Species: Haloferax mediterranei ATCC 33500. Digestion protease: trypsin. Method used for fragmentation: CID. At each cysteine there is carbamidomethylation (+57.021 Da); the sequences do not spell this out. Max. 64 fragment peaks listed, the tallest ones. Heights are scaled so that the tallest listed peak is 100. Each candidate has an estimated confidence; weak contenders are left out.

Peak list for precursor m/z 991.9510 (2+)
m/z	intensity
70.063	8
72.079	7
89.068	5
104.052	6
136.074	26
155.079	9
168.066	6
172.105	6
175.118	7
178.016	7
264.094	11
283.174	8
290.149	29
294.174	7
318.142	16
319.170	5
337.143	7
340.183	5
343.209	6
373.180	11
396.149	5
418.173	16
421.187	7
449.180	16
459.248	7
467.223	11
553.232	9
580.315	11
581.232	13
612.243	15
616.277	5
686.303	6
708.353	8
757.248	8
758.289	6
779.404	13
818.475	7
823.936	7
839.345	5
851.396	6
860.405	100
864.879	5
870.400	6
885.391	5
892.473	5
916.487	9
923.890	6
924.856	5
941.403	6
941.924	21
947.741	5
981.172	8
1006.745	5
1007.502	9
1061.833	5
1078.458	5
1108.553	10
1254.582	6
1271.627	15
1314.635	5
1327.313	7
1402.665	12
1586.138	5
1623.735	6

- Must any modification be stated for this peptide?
  Yes, as follows: carbamylation on the N-terminus.

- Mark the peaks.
  175.12 -> y1+, 467.22 -> y3+, 580.32 -> y4+, 779.40 -> y6+, 892.47 -> y7+, 1007.50 -> y8+, 1108.55 -> y9+, 1271.63 -> y10+, 1402.67 -> y11+, 860.41 -> y14++, 941.92 -> y15++, 264.09 -> b2+, 418.17 -> b4+, 581.23 -> b5+, 1254.58 -> y10-NH3+, 851.40 -> y14-H2O++, 155.08 -> int. PG, 318.14 -> int. YPG, 449.18 -> int. PGYM, 612.24 -> int. PGYMY, 70.06 -> imm. P, 104.05 -> imm. M, 136.07 -> imm. Y

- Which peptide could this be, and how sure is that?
  1) [Carbamyl]-GYPGYMYTDLAQLYER (fairly confident)

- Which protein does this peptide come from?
  A-type ATP synthase subunit B (atpB, I3R1D2), residues 275 to 290.

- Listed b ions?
  b2, b4 and b5.

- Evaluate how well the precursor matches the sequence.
  A theoretical m/z of 991.9513 puts the error at -0.3 ppm.

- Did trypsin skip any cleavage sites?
  No missed sites.